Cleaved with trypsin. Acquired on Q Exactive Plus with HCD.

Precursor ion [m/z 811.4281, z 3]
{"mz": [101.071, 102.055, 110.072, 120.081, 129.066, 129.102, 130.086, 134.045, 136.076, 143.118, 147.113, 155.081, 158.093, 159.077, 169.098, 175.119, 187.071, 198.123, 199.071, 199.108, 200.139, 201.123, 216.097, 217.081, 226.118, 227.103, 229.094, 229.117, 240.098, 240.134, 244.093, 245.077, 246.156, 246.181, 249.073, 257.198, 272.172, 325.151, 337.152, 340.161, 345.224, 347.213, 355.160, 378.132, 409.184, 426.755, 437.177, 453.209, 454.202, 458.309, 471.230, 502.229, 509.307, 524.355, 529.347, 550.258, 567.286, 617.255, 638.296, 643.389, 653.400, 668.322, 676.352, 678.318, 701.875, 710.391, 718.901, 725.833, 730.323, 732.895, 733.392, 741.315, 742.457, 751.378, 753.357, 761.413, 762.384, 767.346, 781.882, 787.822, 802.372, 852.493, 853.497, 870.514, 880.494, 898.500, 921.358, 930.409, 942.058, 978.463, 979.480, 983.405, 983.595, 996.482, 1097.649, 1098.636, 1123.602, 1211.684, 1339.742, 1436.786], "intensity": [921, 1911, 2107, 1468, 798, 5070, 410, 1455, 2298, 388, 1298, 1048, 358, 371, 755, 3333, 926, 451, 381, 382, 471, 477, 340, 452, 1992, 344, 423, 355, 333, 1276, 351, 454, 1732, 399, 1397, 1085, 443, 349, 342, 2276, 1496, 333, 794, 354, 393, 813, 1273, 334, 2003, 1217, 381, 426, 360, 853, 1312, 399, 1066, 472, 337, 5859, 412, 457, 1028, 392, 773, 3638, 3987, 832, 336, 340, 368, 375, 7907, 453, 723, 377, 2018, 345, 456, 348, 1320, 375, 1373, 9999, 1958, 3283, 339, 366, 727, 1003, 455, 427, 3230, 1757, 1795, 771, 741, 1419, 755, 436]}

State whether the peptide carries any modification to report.
Yes, the peptide carries phosphorylation on S3.

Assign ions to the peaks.
175.119: y1 +R, 246.156: y2 +A, 345.224: y3 +V, 458.309: y4 +L, 529.347: y5 +A, 643.389: y6 +N, 742.457: y7 +V, 870.514: y8 +Q, 983.595: y9 +L, 1097.649: y10 +N, 1211.684: y11 +N, 1339.742: y13 +GA, 1436.786: y14 +P, 718.901: y14^2, 257.198: b2 +KK, 129.102: b2^2, 751.378: b6, 996.482: b9 +SSA, 668.322: b13^2, 781.882: b15^2 +NL, 158.093: y1-17, 853.497: y8-17, 710.391: y14-17^2, 524.355: b5-98, 653.400: b6-98, 898.500: b9-98, 978.463: b9-18, 1123.602: b12-98, 676.352: b14-98^2, 732.895: b15-98^2, 979.480: b19-17^2, 129.066: GA internal, 155.081: PG internal, 159.077: SA internal, 169.098: AP internal, 199.071: ES-18 internal, 201.123: VE-28 internal, 217.081: ES internal, 226.118: APG internal, 229.094: NN internal, 229.117: VE internal, 340.161: PGAN internal, 454.202: PGANN internal, 567.286: PGANNL internal, 101.071: Imm-Q, 102.055: Imm-E, 733.392: b15-98^2 13C

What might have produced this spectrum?
KKS[+79.9663]VVESSAPGANNLQVNALVAR (near certain)